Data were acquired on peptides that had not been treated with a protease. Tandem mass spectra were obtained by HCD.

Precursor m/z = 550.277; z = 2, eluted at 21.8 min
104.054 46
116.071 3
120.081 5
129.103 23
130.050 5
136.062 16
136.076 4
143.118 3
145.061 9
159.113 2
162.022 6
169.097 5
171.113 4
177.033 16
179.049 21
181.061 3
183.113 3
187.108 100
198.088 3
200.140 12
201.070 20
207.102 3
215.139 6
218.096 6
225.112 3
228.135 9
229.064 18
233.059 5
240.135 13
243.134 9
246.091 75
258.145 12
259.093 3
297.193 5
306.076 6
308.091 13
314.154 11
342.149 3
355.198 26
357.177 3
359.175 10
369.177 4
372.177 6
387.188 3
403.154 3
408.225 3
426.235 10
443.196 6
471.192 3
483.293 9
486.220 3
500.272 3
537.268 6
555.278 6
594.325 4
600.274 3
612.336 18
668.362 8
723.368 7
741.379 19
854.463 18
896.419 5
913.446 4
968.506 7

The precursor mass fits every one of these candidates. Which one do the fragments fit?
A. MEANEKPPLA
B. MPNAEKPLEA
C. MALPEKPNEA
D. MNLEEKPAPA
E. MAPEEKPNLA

Best fit: D

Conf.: secure
Peak annotations:
imm M: 104.054
y2-H2O+: 169.097
y2+: 187.108
int NL-CO: 200.140
int LE-CO: 215.139
a2+: 218.096
int NL: 228.135
b2-NH3+: 229.064
y3-H2O+: 240.135
int LE: 243.134
b2+: 246.091
y3+: 258.145
int EE: 259.093
int KPA: 297.193
b3-NH3+: 342.149
y4+: 355.198
int NLE: 357.177
b3+: 359.175
int EEK-H2O: 369.177
int LEE: 372.177
int EEK: 387.188
int EKPA: 426.235
b4-NH3+: 471.192
y5+: 483.293
int NLEE: 486.220
int LEEK: 500.272
y6-H2O+: 594.325
y6+: 612.336
y7-H2O+: 723.368
y7+: 741.379
y8+: 854.463
b8-NH3+: 896.419
b8+: 913.446
y9+: 968.506